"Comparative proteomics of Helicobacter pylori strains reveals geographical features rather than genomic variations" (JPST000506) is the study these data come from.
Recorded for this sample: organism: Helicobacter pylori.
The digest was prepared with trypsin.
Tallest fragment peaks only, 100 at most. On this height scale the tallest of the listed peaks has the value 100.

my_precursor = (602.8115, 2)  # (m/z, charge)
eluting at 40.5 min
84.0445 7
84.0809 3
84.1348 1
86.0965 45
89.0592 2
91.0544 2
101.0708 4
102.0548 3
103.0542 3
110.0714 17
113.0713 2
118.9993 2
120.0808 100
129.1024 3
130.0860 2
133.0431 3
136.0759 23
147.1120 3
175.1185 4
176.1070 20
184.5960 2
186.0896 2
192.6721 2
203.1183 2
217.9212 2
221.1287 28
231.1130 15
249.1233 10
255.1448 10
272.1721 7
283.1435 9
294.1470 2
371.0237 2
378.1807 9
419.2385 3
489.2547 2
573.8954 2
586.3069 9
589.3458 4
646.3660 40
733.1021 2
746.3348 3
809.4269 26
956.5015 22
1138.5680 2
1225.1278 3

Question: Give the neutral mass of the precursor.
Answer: Applying (m/z − 1.00728) × 2 yields 1203.608 Da.

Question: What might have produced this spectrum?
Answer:
#1 FTFYGGIFPR, high

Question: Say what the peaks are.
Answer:
- imm F, 120.08
- imm L/I, 86.10
- y(6), 646.37
- a(2), 221.13
- y(7), 809.43
- imm Y, 136.08
- y(8), 956.50
- b(2)-H2O, 231.11
- b(2), 249.12
- y(2)-NH3, 255.14
- b(3)-H2O, 378.18
- y(2), 272.17
- y(5), 589.35
- y(1), 175.12
- y(3), 419.24

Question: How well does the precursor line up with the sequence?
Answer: Theory gives m/z 602.8111; the error is then +0.6 ppm.

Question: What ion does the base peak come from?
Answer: The signal at m/z 120.0808 is annotated imm F: the immonium ion of phenylalanine.

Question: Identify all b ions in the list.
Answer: b2.

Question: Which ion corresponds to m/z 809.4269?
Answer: The ion y(7) gives the peak at m/z 809.4269; it corresponds to the last 7 residues (YGGIFPR), charge 1+.